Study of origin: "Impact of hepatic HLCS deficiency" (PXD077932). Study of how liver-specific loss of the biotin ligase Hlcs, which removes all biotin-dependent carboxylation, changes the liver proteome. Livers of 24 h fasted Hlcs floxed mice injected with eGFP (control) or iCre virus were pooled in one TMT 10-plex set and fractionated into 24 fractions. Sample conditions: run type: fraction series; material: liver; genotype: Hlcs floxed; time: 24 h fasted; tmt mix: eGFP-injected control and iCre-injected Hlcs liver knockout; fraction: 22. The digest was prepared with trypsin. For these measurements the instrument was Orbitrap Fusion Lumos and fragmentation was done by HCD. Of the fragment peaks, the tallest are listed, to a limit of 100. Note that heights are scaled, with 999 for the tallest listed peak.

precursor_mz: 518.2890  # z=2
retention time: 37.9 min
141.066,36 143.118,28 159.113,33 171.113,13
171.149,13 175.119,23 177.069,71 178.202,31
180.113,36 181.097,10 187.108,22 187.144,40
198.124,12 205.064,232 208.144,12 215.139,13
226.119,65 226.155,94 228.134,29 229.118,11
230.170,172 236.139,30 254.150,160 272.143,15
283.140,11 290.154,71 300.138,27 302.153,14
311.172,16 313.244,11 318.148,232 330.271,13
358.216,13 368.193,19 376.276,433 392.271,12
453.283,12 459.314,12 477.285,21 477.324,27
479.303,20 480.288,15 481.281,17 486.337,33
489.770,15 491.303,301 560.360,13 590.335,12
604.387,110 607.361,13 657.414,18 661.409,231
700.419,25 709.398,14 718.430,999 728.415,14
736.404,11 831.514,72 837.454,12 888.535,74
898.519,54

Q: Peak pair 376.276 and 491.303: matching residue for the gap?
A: Observed 115.027, residue mass 115.027, matched to aspartate (D).

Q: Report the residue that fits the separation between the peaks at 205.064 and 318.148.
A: The peaks are 113.084 apart, matching leucine or isoleucine (L/I) with residue mass 113.084.

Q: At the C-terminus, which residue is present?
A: Lysine, K.

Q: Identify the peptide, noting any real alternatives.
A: M(+15.99)GIGGLDK(+229.16)
Reliability: 99%

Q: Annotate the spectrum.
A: 141.066 b2-CH4SO | 143.118 int(GI-CO) | 171.113 int(GI) | 177.069 a2 | 205.064 b2 | 228.134 int(GIG) | 229.118 int(LD) | 230.170 whole tag | 254.150 b3-CH4SO | 290.154 a3 | 300.138 b3-H2O | 311.172 b4-CH4SO | 318.148 b3 | 368.193 b5-CH4SO | 376.276 y1 | 481.281 b6-CH4SO | 491.303 y2 | 604.387 y3 | 661.409 y4 | 700.419 y5-H2O | 718.430 y5 | 831.514 y6 | 888.535 y7

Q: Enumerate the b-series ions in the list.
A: b2 and b3.

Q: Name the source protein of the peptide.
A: Vesicle-fusing ATPase (Nsf, P46460), residues 218 to 225.

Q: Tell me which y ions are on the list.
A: y1, y2, y3, y4, y5, y6 and y7.